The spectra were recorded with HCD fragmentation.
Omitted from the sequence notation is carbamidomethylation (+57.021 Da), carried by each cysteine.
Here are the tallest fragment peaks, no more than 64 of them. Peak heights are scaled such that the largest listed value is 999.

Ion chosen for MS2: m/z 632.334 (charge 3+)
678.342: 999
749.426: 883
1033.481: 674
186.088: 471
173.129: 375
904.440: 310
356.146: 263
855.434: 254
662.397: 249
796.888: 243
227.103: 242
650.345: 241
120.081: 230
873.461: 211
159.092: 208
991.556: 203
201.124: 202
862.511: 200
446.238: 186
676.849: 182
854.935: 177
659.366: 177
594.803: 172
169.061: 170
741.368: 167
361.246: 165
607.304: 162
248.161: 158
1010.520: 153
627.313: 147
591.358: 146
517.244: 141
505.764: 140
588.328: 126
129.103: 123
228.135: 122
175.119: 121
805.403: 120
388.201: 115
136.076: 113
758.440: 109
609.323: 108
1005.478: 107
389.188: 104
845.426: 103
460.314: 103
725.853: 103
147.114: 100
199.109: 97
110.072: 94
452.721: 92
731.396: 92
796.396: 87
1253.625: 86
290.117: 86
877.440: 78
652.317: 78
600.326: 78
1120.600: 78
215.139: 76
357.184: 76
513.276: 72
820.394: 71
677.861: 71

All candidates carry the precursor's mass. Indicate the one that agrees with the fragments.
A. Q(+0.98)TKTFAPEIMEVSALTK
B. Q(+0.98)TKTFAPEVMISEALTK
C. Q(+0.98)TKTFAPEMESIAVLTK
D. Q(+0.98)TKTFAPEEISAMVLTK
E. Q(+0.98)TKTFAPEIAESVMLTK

It's D: Q(+0.98)TKTFAPEEISAMVLTK.

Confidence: very high
Interpreted peaks: y1 (147.114) | y2 (248.161) | y3 (361.246) | y4 (460.314) | y5 (591.358) | y6 (662.397) | y7 (749.426) | y8 (862.511) | y9 (991.556) | y10 (1120.600) | y11^2+ (609.323) | b5 (607.304) | b6 (678.342) | b7^2+ (388.201) | b8 (904.440) | b8^2+ (452.721) | b9 (1033.481) | b9^2+ (517.244) | y1-H2O (129.103) | y11-H2O^2+ (600.326) | internal-IS-CO (173.129) | internal-PE-CO (199.109) | internal-IS (201.124) | internal-LT (215.139) | internal-PE (227.103) | internal-SAM (290.117) | internal-PEE (356.146) | internal-SAMV (389.188) | imm F (120.081)